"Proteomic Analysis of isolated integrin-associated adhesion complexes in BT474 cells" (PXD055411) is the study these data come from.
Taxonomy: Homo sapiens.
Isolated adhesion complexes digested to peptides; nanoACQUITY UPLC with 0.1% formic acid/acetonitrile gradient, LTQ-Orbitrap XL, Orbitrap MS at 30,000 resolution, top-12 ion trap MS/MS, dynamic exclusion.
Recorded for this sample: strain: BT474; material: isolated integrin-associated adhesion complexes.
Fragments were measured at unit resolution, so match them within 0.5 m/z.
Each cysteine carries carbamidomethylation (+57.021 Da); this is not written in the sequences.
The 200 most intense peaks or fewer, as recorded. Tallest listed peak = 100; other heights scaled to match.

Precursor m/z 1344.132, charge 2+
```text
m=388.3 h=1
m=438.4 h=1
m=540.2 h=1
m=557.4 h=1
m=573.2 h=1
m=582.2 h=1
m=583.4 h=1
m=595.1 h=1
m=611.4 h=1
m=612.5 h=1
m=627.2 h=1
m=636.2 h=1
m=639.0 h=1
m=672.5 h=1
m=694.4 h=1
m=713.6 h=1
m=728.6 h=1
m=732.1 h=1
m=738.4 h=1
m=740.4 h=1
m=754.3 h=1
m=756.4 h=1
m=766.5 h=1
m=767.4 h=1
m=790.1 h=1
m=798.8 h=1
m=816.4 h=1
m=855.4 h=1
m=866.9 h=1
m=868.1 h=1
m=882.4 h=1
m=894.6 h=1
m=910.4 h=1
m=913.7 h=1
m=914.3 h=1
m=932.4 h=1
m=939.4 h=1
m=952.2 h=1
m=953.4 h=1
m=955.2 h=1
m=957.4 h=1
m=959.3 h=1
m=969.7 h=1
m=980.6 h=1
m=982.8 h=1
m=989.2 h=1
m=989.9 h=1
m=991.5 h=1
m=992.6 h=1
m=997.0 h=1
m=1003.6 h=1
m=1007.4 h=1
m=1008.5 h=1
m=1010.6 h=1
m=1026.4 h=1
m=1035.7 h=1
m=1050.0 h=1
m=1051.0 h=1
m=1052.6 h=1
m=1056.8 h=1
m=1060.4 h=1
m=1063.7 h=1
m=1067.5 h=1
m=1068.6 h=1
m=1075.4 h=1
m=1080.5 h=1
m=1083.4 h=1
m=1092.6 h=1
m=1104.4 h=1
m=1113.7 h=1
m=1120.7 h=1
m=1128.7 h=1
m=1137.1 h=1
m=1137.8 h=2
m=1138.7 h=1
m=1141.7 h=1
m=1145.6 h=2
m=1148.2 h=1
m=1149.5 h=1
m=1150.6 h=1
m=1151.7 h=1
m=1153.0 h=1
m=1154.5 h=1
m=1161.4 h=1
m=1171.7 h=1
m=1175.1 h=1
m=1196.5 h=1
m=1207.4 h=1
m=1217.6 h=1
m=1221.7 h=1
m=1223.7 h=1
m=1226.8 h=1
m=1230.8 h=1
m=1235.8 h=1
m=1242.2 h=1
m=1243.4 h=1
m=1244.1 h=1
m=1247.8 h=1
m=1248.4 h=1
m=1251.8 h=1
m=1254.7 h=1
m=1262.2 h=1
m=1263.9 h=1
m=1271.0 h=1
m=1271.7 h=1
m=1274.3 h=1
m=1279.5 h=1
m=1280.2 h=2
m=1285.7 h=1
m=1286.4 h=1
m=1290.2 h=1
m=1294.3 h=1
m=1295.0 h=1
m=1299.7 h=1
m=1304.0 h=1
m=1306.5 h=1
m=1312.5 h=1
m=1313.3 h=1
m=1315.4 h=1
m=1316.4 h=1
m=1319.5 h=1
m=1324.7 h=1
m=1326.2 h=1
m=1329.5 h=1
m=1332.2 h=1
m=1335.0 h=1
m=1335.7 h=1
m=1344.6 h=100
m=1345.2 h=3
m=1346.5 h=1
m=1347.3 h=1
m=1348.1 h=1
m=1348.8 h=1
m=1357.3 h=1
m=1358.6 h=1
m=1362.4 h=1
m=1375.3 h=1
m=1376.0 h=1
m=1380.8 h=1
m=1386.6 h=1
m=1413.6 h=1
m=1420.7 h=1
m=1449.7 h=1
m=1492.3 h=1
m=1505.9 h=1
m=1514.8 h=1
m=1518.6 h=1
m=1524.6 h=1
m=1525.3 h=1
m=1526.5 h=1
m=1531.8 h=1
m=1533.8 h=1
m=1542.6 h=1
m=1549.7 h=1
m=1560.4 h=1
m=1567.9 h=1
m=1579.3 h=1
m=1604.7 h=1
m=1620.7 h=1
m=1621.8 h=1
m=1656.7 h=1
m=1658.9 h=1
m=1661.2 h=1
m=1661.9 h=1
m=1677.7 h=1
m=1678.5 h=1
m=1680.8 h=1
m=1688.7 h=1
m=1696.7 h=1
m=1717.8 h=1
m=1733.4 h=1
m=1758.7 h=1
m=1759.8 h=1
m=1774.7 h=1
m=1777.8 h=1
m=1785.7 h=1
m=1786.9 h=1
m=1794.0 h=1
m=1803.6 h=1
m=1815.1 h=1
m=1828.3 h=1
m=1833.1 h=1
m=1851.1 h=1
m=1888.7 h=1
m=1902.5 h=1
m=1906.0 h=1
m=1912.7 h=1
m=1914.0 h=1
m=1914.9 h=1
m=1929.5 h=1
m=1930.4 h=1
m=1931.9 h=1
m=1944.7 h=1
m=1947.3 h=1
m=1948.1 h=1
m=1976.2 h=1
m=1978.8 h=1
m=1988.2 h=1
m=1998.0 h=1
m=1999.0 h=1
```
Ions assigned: -
Ranking: no peptide assigned